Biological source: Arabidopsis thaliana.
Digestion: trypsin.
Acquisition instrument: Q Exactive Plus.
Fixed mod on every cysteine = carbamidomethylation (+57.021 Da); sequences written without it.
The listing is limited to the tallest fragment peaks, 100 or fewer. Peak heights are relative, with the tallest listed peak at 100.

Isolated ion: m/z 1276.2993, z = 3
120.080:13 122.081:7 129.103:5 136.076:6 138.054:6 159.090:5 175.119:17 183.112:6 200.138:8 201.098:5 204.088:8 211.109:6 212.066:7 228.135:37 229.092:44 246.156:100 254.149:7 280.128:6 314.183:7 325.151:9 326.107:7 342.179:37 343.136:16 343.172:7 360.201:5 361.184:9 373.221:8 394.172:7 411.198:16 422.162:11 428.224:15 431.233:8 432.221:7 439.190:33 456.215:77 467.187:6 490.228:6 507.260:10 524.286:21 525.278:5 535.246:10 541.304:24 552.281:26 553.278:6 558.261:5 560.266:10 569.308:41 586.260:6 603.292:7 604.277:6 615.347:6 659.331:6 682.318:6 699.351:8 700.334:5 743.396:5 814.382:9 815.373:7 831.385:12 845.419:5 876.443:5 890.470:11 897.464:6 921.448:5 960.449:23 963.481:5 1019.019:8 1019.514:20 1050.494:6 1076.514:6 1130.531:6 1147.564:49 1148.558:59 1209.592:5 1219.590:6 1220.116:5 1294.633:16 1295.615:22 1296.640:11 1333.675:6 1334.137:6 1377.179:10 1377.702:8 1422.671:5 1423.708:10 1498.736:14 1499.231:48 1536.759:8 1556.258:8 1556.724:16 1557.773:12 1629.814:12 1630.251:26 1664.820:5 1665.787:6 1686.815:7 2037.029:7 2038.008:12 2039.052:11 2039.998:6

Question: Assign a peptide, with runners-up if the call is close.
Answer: INNNIFDPFSLDVWDPFKELQFPSSSSSAIANAR
Reliability: firm

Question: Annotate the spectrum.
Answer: 246.156 y2; 456.215 b4; 1148.558 y12 M+1; 1147.564 y12; 1499.231 y27++ M+1; 229.092 int NN; 569.308 b5; 228.135 b2; 342.179 b3; 439.190 b4-NH3; 552.281 b5-NH3; 541.304 a5; 175.119 y1; 343.136 int NNN; 1294.633 y13; 428.224 a4; 1498.736 y27++; 120.080 imm(F); 1629.814 y29++; 831.385 b7; 560.266 int PFSLD; 1423.708 b24-H2O++; 325.151 b3-NH3; 814.382 b7-NH3; 431.233 y4; 200.138 a2; 1556.258 y28++; 1019.019 y19++; 373.221 int PFK; 699.351 b6-NH3; 2037.029 y19; 343.172 y3-NH3; 314.183 a3; 211.109 b2-NH3; 615.347 y6; 490.228 int NIFD; 1130.531 y12-NH3; 876.443 y9; 360.201 y3; 963.481 y10; 159.090 imm(W); 1422.671 y14; 1664.820 y16; 201.098 int NN-CO

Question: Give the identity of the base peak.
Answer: The signal at m/z 246.156 corresponds to y2, namely the last 2 residues (AR), charge 1+.

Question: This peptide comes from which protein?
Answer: 17.6 kDa class I heat shock protein 1 (HSP17.6A, Q9XIE3), residues 14 to 47.

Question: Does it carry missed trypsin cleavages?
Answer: Yes, 1; the enzyme did not cut after K18.